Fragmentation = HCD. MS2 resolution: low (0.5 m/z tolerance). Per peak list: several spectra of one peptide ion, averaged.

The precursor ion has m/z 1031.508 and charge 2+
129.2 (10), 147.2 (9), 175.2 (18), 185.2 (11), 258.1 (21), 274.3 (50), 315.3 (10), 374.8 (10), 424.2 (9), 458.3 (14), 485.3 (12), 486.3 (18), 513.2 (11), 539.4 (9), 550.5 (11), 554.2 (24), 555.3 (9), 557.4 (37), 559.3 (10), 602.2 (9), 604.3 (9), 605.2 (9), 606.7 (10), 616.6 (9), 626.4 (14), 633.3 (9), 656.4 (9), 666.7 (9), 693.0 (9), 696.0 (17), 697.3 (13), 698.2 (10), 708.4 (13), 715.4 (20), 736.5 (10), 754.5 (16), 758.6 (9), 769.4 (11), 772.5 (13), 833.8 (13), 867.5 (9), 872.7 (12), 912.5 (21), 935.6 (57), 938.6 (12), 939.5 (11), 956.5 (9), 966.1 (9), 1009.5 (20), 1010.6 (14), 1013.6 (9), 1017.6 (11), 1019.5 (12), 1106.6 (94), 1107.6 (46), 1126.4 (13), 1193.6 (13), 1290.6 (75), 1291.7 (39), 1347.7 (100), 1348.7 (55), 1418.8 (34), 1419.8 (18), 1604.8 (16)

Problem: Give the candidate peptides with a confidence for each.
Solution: TGVLSDAAGPSPPPEEAPDVR (firm, 99%)

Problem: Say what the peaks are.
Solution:
| m/z | ion |
|---|---|
| 175.2 | y1 |
| 258.1 | b3 |
| 274.3 | y2 |
| 458.3 | b5 |
| 486.3 | y4 |
| 539.4 | y5-H2O |
| 557.4 | y5 |
| 626.4 | b7-H2O |
| 715.4 | b8 |
| 736.5 | y15-H2O²⁺ |
| 754.5 | b9-H2O |
| 772.5 | b9 |
| 912.5 | y8 |
| 956.5 | b11 |
| 1009.5 | y9 |
| 1010.6 | y9 13C |
| 1106.6 | y10 |
| 1107.6 | y10 13C |
| 1193.6 | y11 |
| 1290.6 | y12 |
| 1291.7 | y12 13C |
| 1347.7 | y13 |
| 1348.7 | y13 13C |
| 1418.8 | y14 |
| 1419.8 | y14 13C |
| 1604.8 | y16 |

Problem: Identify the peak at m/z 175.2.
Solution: Peak m/z 175.2 -> y1: the last residue (R), charge 1+.